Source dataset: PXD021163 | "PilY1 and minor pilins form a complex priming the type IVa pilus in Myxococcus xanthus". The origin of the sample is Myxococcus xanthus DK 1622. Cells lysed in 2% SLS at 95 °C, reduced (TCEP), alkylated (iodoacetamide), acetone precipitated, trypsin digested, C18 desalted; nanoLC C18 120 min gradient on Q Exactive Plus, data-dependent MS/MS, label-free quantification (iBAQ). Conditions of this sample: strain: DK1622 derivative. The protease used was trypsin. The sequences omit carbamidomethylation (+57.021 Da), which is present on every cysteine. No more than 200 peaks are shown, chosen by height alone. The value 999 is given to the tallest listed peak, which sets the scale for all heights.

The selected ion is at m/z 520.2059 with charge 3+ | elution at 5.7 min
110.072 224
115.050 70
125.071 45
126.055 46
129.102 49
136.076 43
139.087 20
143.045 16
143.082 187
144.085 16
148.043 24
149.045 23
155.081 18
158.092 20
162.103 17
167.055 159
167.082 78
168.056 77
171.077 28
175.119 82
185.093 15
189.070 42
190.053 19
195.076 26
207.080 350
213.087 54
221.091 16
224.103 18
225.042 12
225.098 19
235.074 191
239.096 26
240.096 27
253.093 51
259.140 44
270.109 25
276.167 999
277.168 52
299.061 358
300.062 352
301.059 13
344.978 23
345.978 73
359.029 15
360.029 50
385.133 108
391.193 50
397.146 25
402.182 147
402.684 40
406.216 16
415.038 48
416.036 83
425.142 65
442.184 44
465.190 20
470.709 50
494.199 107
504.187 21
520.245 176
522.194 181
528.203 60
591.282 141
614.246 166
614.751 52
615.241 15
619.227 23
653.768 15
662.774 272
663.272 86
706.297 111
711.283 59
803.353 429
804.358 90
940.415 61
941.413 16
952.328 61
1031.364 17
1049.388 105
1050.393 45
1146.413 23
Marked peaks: 110.07 is imm. H | 155.08 is PG internal | 158.09 is y1-17 | 167.08 is SP-18 internal | 171.08 is b2-64 | 175.12 is y1 | 185.09 is SP internal | 207.08 is a2 | 213.09 is PD internal | 225.10 is DH-28 internal | 235.07 is b2 | 253.09 is DH internal | 259.14 is y2-17 | 270.11 is PGD internal | 276.17 is y2 | 277.17 is y2+i | 385.13 is PGDD internal | 391.19 is y3 | 402.18 is y7(2+) | 402.68 is y7(2+)+i | 425.14 is GDDH internal | 442.18 is y12(3+) | 470.71 is y8(2+) | 522.19 is PGDDH internal | 591.28 is y5 | 614.25 is y11(2+) | 614.75 is y11(2+)+i | 653.77 is y12-18(2+) | 662.77 is y12(2+) | 663.27 is y12(2+)+i | 706.30 is y6 | 803.35 is y7 | 804.36 is y7+i | 940.42 is y8 | 941.41 is y8+i
Best hit: M(ox)SPGDDHPDAEDTR
Est. probability: 0.99
Other candidates: -
Calculated mass: 1557.6002 Da
Matched intensity: 61%
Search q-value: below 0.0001
Protein match: Membrane protein insertase YidC (yidC, Q1CVG1)
Precursor neutral mass: 1557.596 Da
Order not fixed by the main ion series: M1-S2, G4-D6, A10-E11